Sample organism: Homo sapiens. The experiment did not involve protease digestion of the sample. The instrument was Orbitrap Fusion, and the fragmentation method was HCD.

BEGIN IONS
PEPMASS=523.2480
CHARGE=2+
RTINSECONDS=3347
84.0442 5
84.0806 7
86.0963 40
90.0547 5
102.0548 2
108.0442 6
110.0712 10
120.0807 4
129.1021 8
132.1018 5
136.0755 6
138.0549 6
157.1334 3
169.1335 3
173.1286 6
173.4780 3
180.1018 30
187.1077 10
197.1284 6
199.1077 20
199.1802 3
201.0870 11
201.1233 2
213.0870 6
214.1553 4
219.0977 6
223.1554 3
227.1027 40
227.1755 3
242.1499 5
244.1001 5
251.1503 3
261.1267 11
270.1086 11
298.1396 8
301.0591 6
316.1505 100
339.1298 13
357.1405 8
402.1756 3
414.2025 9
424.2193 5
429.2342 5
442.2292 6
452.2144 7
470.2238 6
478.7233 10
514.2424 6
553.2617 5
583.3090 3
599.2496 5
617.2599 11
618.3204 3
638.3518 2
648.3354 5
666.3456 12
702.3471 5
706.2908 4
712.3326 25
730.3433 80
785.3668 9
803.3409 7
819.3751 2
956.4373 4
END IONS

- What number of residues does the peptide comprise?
  Its length is 10 residues.

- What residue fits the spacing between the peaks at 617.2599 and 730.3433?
  gap=113.0834; residue=leucine or isoleucine (L/I); residue mass=113.0841

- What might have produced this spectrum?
  LM(ox)PDGSLPEA (prob. 0.99)

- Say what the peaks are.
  [(316.1505, "y3"), (730.3433, "b7"), (227.1027, "int(PE)"), (86.0963, "L/I immonium"), (712.3326, "b7-H2O"), (199.1077, "int(PE-CO)"), (666.3456, "b7-CH4SO"), (201.0870, "y2-H2O"), (617.2599, "b6"), (261.1267, "b2"), (270.1086, "int(PDG)"), (785.3668, "y8"), (357.1405, "int(PDGS)"), (298.1396, "y3-H2O"), (470.2238, "int(PDGSL)"), (213.0870, "int(PD)"), (514.2424, "precursor-H2O²⁺"), (173.1286, "int(SL-CO)"), (219.0977, "y2"), (197.1284, "b2-CH4SO"), (599.2496, "b6-H2O"), (553.2617, "b6-CH4SO"), (90.0547, "y1"), (84.0442, "E-H2O immonium"), (429.2342, "y4"), (702.3471, "a7"), (956.4373, "b9"), (201.1233, "int(SL)"), (102.0548, "E immonium")]

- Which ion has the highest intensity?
  m/z 316.1505: y3, the last 3 residues (PEA), charge 1+.

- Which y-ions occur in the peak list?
  y1, y2, y3, y4 and y8.